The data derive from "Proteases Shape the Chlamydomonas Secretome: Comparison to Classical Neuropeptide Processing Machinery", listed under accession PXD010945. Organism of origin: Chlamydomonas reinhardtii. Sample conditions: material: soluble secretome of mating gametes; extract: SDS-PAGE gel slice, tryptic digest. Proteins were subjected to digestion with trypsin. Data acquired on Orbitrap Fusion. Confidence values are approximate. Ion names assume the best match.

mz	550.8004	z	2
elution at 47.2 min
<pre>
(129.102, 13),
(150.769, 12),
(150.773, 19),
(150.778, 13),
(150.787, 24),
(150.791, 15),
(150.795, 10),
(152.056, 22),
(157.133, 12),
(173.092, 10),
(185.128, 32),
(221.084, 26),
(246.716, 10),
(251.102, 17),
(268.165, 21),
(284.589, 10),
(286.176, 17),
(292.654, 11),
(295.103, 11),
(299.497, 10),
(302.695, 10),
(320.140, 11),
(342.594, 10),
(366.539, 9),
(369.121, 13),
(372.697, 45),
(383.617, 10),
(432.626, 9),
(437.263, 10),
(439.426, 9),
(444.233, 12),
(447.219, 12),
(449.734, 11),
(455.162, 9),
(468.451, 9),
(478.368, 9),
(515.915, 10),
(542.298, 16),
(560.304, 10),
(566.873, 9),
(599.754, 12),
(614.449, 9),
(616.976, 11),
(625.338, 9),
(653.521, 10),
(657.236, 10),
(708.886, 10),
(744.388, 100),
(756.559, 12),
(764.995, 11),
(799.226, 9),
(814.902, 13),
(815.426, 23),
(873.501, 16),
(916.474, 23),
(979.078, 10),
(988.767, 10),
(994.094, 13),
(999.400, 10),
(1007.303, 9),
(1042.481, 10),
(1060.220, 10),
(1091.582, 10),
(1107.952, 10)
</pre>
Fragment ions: y5 (447.219); y6 (560.304); y8 (744.388); y8 2+ (372.697); y9 (815.426); y10 (916.474); b2 (185.128); b3 (286.176); y1-H2O (129.102); y10-H2O 2+ (449.734); b3-H2O (268.165); a2 (157.133)
Sequences that fit:
  LATAPSLGDAGK - 0.90
Mods: none
Molecular formula: C47H81N13O17
Error: -1.0 ppm
Intensity explained: 34%
Bonds covered: 5 of 11
Neutral mass: 1099.586 Da
Residues whose order the peaks leave open: L1-A2, P5-S6, G8-K12